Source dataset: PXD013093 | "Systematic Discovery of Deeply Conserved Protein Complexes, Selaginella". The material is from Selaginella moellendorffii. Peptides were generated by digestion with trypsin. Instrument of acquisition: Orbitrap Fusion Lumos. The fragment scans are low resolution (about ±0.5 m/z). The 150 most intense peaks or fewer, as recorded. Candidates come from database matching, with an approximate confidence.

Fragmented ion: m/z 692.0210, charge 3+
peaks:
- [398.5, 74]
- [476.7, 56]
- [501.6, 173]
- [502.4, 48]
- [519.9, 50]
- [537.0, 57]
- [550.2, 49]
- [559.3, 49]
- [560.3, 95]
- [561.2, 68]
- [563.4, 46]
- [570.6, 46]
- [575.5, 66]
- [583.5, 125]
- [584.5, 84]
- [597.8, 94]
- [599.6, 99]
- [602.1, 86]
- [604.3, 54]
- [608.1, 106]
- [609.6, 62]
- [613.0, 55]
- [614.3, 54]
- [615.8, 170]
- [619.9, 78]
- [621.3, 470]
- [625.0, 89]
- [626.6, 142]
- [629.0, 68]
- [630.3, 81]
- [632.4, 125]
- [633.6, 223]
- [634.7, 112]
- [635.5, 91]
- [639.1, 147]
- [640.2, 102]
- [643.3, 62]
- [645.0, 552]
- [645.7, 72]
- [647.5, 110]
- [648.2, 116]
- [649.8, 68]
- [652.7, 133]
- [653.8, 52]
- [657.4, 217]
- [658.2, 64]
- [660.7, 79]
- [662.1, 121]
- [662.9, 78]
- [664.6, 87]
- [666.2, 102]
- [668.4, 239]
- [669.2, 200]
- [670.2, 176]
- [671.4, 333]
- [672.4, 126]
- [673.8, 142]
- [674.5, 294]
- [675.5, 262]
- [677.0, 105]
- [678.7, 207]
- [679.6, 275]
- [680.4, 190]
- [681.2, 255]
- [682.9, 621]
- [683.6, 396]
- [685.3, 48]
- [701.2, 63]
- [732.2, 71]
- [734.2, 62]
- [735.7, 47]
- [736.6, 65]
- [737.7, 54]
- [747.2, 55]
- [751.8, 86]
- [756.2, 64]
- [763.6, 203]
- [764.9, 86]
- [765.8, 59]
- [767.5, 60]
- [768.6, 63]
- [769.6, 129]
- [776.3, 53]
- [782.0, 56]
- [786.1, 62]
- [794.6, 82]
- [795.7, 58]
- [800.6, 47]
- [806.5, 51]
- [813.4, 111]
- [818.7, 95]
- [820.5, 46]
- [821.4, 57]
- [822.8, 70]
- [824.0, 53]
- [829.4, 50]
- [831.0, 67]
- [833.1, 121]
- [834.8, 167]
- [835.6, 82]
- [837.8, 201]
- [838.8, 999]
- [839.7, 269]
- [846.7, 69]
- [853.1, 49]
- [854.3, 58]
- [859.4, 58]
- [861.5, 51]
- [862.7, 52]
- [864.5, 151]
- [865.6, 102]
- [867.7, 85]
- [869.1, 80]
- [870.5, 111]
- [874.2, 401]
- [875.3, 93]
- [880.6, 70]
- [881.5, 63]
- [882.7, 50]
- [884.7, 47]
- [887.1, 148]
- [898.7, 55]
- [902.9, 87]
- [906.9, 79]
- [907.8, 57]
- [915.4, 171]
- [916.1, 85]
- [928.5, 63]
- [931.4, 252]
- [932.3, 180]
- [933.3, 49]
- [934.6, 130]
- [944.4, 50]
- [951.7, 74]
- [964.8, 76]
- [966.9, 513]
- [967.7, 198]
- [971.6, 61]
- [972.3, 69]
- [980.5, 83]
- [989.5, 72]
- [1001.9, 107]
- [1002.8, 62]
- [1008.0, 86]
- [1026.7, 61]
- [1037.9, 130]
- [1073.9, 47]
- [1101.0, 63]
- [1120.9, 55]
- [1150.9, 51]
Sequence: AAANAFQHYVHETLAFGVK
Confidence: 0.99
Modifications: none; Formula: C96H140N26O26; Theoretical neutral mass: 2073.0432 Da; Backbone bonds with an ion: 7 of 18; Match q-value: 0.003; Neutral mass: 2073.041 Da
Ions assigned: y14²⁺ 838.8, y17³⁺ 645.0, y17²⁺ 966.9, y16³⁺ 621.3, y15²⁺ 874.2, y8 864.5, y11²⁺ 632.4, y8 isotope 865.6, y13²⁺ 764.9